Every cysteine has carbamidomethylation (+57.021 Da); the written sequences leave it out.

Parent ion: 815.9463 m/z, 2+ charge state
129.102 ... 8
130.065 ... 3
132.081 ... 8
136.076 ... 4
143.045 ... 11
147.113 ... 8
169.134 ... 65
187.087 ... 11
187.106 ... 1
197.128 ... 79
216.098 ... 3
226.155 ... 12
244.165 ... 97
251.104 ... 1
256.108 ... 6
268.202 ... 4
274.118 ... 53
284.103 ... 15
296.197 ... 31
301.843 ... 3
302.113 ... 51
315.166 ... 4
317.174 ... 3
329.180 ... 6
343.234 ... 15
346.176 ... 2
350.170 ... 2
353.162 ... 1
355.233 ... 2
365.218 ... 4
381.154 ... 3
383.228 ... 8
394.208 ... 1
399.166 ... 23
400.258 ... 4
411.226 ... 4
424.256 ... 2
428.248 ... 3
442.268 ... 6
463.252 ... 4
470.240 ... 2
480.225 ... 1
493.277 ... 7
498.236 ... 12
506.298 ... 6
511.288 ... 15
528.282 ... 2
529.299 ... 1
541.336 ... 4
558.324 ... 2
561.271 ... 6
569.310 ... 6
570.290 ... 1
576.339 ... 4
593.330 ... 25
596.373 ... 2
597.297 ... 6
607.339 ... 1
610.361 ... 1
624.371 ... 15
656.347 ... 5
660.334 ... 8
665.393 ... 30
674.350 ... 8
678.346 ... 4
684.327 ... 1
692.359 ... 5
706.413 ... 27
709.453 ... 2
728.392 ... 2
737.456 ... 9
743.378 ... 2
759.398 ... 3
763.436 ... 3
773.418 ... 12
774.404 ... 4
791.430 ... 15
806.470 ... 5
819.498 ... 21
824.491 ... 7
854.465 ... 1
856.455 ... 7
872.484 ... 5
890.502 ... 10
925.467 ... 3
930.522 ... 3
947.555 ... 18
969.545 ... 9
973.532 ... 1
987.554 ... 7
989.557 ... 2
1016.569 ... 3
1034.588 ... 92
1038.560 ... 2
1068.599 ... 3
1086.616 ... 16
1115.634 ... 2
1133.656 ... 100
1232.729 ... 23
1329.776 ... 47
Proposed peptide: DWPVVSQILSYVPK, probability 99%
Mods: none | Calculated monoisotopic mass: 1629.8766 Da | Precursor mass error: +0.9 ppm | Share of listed intensity explained: 79% | Backbone bonds with an ion: 12 of 13 | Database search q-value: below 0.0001 | Source protein: alpha-1,2-Mannosidase (SMACR_03884, A0A8S8ZS51) | Location: 127-140 | Neutral mass: 1629.878 Da
Labelled peaks:
y1+ 147.113
y2+ 244.165
y3+ 343.234
y4+ 506.298
y5+ 593.330
y6+ 706.413
y7+ 819.498
y8+ 947.555
y9+ 1034.588
y10+ 1133.656
y11+ 1232.729
y12+ 1329.776
y12++ 665.393
b2+ 302.113
b3+ 399.166
b4+ 498.236
b5+ 597.297
b9+ 1038.560
y1-H2O+ 129.102
y2-H2O+ 226.155
y8-NH3+ 930.522
y9-H2O+ 1016.569
y10-H2O++ 558.324
b2-H2O+ 284.103
b3-H2O+ 381.154
b4-H2O+ 480.225
a2+ 274.118
a4+ 470.240
a5+ 569.310
internal-PV-CO 169.134
internal-VS 187.106
internal-PV 197.128
internal-SQ 216.098
internal-SY 251.104
internal-PVV 296.197
internal-VSQ 315.166
internal-SQI 329.180
internal-SYV 350.170
internal-QIL 355.233
internal-PVVS 383.228
internal-VSQI 428.248
internal-SQIL 442.268
internal-LSYV 463.252
internal-PVVSQ 511.288
internal-PVVSQI 624.371
imm. Y 136.076

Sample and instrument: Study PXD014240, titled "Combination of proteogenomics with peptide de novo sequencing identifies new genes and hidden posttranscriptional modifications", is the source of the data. The material is from Sordaria macrospora. Sample conditions: strain: R19027 (wild type); genotype: wild type; genome: PRJNA391581; material: mycelium; time: 7 days; medium: BMM liquid medium; method: trypsin digestion, pH 8. The proteins underwent trypsin digestion.